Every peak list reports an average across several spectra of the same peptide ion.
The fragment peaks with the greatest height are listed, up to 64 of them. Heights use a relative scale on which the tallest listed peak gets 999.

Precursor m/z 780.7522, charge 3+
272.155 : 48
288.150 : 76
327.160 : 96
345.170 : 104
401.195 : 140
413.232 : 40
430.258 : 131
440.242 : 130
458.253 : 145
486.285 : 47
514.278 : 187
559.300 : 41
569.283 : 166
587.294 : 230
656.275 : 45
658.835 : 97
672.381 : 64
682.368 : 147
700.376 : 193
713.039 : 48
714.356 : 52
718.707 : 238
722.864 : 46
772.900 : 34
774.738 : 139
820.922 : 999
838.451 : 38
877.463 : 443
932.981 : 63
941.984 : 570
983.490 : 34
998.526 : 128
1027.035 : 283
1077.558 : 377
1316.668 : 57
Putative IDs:
  SVTGLELPVQPVHTLIC[Carbamidomethyl]YWK 0.99
Modified residues: carbamidomethylation on C17; Calculated mass: 2339.2348 Da; Share of listed intensity explained: 94%; Bond coverage: 10 of 19; Residues the ladder does not order: S1-V2, P8-V9, P11-H13, T14-I16, C17-K20
Interpreted peaks:
272.155 → internal TGL
288.150 → b3
327.160 → b4-H2O
345.170 → b4
401.195 → internal TGLE
413.232 → internal GLEL
430.258 → a5
440.242 → b5-H2O
458.253 → b5
559.300 → a6
569.283 → b6-H2O
587.294 → b6
656.275 → y4
658.835 → y10^2
672.381 → a7
682.368 → b7-H2O
700.376 → b7
714.356 → y11-NH3^2
718.707 → y18^3
722.864 → y11^2
774.738 → precursor-H2O^3
820.922 → y13^2
877.463 → y14^2
932.981 → y15-H2O^2
941.984 → y15^2
983.490 → y7
998.526 → y16^2
1027.035 → y17^2
1077.558 → y18^2
1316.668 → y10

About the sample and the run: Sample: Zea mays. Method used for fragmentation: CID.